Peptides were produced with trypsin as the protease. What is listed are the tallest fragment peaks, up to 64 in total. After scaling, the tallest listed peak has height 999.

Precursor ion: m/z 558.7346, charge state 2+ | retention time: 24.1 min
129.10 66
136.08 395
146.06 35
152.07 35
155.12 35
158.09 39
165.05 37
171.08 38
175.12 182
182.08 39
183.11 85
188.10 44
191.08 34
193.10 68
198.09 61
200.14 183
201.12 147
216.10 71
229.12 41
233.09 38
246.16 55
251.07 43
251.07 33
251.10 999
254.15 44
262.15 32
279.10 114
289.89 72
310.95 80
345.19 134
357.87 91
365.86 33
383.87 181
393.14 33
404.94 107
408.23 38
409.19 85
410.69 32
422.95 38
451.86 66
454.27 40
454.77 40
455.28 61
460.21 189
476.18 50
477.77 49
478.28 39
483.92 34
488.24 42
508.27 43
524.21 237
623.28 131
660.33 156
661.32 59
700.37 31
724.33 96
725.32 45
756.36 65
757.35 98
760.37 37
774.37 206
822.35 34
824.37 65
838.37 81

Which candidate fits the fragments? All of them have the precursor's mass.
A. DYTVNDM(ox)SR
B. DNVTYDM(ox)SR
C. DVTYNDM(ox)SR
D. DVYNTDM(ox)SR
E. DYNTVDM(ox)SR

(E)

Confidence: very high
Peak labels: 136.08 immonium Y, 158.09 y1-17, 175.12 y1, 183.11 internal TV-18, 188.10 internal NT-28, 198.09 internal NT-18, 201.12 internal TV, 216.10 internal NT, 251.10 a2, 262.15 y2, 279.10 b2, 345.19 y3-64, 393.14 b3, 409.19 y3, 410.69 y7-18(2+), 460.21 y4-64, 476.18 b4-18, 524.21 y4, 623.28 y5, 660.33 y6-64, 724.33 y6, 774.37 y7-64, 838.37 y7